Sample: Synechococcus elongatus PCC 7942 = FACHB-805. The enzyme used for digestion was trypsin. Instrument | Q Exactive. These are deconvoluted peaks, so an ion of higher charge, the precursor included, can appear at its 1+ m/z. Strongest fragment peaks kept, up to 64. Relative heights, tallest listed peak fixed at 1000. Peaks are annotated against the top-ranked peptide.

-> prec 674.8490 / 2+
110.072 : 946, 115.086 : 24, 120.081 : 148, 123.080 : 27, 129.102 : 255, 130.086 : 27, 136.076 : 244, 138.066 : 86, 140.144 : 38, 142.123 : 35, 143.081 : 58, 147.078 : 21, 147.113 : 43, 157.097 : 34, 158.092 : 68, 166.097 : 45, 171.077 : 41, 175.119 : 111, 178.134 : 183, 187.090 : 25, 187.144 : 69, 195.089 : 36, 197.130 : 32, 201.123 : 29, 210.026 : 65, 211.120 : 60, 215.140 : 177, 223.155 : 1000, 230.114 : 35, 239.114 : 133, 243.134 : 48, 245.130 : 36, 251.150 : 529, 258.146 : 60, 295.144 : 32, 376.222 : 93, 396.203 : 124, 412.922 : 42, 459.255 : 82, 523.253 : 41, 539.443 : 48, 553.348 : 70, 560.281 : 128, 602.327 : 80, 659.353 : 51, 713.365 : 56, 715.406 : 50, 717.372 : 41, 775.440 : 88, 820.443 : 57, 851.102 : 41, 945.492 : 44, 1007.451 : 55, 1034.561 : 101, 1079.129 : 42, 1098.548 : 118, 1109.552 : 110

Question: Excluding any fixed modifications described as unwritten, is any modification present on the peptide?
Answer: Yes, namely oxidation on M8.

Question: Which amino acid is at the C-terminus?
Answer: That is lysine (K).

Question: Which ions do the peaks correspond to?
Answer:
- y1 +K, 147.113
- y3 +TQ, 376.222
- y4 +M[+15.9949], 523.253
- y9, 1098.548
- b2 +HI, 251.150
- b6, 713.365
- y1-H2O, 129.102
- y1-NH3, 130.086
- y2-NH3, 258.146
- y4-CH4SO, 459.255
- b3-H2O, 396.203
- a2, 223.155
- internal TQ, 230.114
- immonium H, 110.072
- immonium Y, 136.076

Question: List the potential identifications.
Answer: HIYDLALM[+15.9949]TQK
Certainty: confident

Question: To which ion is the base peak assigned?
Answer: The peak at m/z 223.155 is a2: the first 2 residues (HI), charge 1+, minus CO.

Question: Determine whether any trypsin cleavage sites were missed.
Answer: There are none.